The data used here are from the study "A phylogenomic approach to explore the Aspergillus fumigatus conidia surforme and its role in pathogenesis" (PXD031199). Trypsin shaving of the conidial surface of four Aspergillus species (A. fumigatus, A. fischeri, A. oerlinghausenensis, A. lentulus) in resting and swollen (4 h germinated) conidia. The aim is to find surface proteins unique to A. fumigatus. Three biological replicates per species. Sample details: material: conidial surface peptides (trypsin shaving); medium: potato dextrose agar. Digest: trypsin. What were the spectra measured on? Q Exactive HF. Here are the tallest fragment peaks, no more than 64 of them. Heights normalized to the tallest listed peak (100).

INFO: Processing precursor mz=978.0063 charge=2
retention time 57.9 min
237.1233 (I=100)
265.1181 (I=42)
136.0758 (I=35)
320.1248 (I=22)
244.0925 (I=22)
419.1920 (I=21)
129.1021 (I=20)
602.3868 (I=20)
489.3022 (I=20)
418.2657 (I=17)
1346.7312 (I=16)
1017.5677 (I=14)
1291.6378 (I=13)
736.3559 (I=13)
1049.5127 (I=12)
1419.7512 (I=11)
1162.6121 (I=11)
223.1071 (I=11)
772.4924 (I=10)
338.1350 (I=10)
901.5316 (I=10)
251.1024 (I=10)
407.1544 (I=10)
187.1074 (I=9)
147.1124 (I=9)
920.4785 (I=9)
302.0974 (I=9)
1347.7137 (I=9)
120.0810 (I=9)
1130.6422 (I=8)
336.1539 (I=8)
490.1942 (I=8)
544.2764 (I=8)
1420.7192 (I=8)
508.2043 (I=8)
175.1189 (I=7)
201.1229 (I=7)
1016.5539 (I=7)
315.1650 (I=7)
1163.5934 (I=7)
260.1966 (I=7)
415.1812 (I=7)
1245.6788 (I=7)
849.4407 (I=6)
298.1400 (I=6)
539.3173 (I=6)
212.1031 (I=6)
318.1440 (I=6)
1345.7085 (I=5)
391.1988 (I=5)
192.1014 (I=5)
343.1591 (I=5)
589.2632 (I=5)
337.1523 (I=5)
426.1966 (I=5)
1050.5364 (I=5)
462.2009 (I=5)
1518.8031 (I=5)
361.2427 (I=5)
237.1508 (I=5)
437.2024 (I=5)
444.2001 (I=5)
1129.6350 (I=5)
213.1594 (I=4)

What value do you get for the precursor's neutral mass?
1953.998 Da = 2 × (m/z − 1.00728).

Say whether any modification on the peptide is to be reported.
No modifications to list.

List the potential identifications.
SYSVVKEIEALGSSSGSVR
Probability correct: 0.99

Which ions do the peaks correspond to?
136.08,Imm-Y
175.12,y1
223.11,a2
251.10,b2
320.12,b3-H2O
338.14,b3
419.19,b4-H2O
437.20,b4
736.36,y8
849.44,y9
920.48,y10
1049.51,y11
1162.61,y12
1291.64,y13
1345.71,b13-H2O
1419.75,y14
1518.80,y15

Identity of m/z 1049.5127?
m/z 1049.5127 is assigned as y11, that is, the last 11 residues (EALGSSSGSVR), charge 1+.

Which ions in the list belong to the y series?
y1, y8, y9, y10, y11, y12, y13, y14 and y15.